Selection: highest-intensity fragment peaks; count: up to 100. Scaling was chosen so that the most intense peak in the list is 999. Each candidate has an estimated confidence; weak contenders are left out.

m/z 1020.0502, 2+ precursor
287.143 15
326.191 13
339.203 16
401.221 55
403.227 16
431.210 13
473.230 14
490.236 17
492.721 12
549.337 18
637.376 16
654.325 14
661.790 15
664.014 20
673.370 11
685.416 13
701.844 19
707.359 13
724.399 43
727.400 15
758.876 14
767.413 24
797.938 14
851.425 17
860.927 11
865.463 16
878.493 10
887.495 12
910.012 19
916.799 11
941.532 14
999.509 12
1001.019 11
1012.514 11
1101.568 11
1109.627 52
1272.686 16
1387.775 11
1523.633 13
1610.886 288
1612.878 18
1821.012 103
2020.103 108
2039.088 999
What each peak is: {"339.203": "internal-IPQ", "549.337": "internal-PIPQI", "654.325": "b6+", "707.359": "y7-NH3+", "724.399": "y7+", "767.413": "b7+", "1012.514": "b9-NH3+", "1109.627": "y11+", "1272.686": "y12+", "1610.886": "y15+", "1821.012": "y17+", "2039.088": "p+"}
Match: MSPIPQIYVASKPPSAPQK, probability 0.90
Modifications: none
Elemental formula: C93H151N23O26S
Theoretical neutral mass: 2038.0921 Da
Error: -3.1 ppm
Share of listed intensity explained: 73%
Source protein: Zona pellucida sperm-binding protein 3 (LOC109059198, A0A9Q9W3M4)
Position in protein: 49-67
Neutral mass: 2038.086 Da
Order not fixed by the main ion series: M1-S2, P3-I4, P5-Q6, V9-K12, P13-K19

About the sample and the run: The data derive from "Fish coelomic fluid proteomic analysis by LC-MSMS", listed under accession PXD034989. The proteins were cleaved with trypsin. Instrument for these spectra: timsTOF Pro.